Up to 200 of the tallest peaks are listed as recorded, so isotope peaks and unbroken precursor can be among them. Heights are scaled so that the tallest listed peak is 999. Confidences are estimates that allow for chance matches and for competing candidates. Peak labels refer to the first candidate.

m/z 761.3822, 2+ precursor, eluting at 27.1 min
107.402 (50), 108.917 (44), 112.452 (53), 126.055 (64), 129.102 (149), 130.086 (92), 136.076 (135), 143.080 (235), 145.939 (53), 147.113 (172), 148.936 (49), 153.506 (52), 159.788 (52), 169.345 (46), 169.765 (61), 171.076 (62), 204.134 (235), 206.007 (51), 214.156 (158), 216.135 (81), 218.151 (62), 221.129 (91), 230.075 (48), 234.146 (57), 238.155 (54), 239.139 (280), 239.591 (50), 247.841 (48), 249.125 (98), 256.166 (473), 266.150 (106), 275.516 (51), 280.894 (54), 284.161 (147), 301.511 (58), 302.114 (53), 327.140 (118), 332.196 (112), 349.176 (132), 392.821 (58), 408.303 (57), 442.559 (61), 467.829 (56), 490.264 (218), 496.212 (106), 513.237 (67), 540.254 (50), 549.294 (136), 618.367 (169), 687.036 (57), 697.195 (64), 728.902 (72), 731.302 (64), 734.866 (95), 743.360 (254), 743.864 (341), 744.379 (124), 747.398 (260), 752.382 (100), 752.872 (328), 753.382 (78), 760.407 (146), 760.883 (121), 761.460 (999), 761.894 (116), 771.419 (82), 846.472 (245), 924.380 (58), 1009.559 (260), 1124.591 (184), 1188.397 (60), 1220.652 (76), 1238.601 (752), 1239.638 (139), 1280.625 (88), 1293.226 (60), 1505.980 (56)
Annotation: 129.102 -> y1-H2O; 130.086 -> y1-NH3; 136.076 -> immonium Y; 143.080 -> a1; 147.113 -> y1; 171.076 -> b1; 204.134 -> y2; 256.166 -> a2; 266.150 -> b2-H2O; 284.161 -> b2; 332.196 -> y3; 490.264 -> y5; 496.212 -> b4-NH3; 513.237 -> b4; 618.367 -> y6; 747.398 -> y7; 752.382 -> precursor-H2O^2; 752.872 -> precursor-NH3^2; 846.472 -> y8; 1238.601 -> y11
Proposed sequence: (ac)-QINDYVEKGTQGK [near certain]
PTMs: acetylation on the N-terminus | Calculated monoisotopic mass: 1520.7471 Da | Precursor mass error: +1.8 ppm | Intensity explained: 41% | Bonds covered: 10 of 12 | Taxon: Homo sapiens | Precursor neutral mass: 1520.750 Da

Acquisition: The sample was sourced from Homo sapiens. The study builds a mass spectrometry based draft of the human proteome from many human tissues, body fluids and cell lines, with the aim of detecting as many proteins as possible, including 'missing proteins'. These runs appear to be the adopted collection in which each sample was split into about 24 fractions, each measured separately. Protease used: trypsin. These are HCD spectra.